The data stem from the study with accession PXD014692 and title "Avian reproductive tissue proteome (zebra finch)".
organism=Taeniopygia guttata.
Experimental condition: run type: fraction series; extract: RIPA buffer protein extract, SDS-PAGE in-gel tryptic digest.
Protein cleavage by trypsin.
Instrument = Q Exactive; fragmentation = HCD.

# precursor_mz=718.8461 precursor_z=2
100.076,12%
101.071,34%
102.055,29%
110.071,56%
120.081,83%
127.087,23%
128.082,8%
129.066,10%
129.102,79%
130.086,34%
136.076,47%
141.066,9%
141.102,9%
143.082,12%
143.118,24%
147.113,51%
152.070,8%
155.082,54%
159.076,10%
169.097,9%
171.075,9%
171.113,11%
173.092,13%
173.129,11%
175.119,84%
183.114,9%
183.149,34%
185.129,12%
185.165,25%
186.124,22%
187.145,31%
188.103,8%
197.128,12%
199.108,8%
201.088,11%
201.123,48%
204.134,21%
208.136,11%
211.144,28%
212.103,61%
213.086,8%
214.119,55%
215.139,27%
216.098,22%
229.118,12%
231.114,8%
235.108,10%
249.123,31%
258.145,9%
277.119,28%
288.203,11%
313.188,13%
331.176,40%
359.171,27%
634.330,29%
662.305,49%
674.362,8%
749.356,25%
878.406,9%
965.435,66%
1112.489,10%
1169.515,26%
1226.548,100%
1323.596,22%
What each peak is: 175.119 is y1, 288.203 is y2, 634.330 is y5, 749.356 is y6, 878.406 is y7, 965.435 is y8, 1112.489 is y9, 1169.515 is y10, 1226.548 is y11, 1323.596 is y12, 662.305 is y12++, 211.144 is b2, 183.149 is a2, 212.103 is internal-PGG, 359.171 is internal-PGGF, 102.055 is E immonium, 120.081 is F immonium
Candidates: {"IPGGFSEDSC(cam)VLR": "near certain, 99%"}
Modifications: carbamidomethylation on C10 | Precursor mass error: +0.8 ppm | Intensity explained: 40% | Cleavages seen: 10 of 12 | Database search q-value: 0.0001 | Protein: T-complex protein 1 subunit gamma (CCT3, A0A674H8N3) | Protein positions: 204-216 | Taxon: Taeniopygia guttata | Order taken from the database: S9-V11